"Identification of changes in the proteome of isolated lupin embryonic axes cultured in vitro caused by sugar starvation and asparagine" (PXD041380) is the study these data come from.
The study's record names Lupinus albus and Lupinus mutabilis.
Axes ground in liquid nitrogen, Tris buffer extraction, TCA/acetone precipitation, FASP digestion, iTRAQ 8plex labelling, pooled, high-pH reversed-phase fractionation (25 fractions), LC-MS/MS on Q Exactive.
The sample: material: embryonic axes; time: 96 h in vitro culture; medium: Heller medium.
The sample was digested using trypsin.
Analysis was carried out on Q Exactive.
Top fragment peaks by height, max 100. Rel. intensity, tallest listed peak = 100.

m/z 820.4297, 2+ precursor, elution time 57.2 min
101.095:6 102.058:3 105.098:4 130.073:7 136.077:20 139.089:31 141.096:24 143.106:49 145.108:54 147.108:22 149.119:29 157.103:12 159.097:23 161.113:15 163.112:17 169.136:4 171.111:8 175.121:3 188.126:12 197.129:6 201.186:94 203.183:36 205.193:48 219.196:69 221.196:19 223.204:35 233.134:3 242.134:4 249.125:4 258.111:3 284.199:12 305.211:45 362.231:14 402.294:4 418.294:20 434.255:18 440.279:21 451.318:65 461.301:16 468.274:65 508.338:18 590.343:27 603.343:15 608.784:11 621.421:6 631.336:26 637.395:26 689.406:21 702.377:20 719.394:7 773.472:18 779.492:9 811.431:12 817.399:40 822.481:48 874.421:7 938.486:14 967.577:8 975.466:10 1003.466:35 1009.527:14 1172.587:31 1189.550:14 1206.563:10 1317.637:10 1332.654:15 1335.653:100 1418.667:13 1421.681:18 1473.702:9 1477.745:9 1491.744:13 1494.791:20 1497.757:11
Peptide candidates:
1. [iTRAQ8plex]-YYADGEWK[iTRAQ8plex] (99%)
Share of listed intensity explained: 30%
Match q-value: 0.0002
Identified fragments: y1+ at 451.32; y2+ at 637.40; y5+ at 938.49; y6+ at 1009.53; y7+ at 1172.59; b1+ at 468.27; b2+ at 631.34; b3+ at 702.38; b4+ at 817.40; b5+ at 874.42; b6+ at 1003.47; b7+ at 1189.55; a1+ at 440.28; a2+ at 603.34; a6+ at 975.47; precursor-H2O++ at 811.43; immonium Y at 136.08; intact tag at 305.21